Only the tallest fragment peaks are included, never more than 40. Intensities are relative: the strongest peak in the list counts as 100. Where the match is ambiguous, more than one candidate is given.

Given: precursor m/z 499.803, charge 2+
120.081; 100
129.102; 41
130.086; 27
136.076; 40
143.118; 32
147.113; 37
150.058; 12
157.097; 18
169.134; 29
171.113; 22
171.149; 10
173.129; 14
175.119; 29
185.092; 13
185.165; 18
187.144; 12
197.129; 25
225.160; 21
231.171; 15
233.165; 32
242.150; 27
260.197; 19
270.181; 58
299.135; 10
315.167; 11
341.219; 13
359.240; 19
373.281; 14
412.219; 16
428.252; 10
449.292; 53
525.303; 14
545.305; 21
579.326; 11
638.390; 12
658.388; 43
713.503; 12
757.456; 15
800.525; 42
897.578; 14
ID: AGLVLADALR
Estimated confidence: very strong
Chemical formula: C44H79N13O13
Calculated monoisotopic mass: 997.5920 Da
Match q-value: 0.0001
Protein match: Hydroxyacid-oxoacid transhydrogenase, mitochondrial (Adhfe1, Q8R0N6)
Protein positions: 397-406
Taxon: Mus musculus
Neutral mass: 997.591 Da
Specificity: one end was not made by the enzyme
Assignments: 175.119 [y1] | 359.240 [y3] | 545.305 [y5] | 658.388 [y6] | 757.456 [y7] | 242.150 [b3] | 341.219 [b4]

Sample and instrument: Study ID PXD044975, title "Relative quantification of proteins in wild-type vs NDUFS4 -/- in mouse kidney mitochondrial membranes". The sample was prepared from Mus musculus. Conditions of this sample: material: kidney mitochondrial membranes; genotype: Ndufs4 knockout (-/-); health: Leigh syndrome model; time: age 4-5 weeks. The proteins were cleaved with trypsin. The instrument was Q Exactive HF, and the fragmentation method was HCD.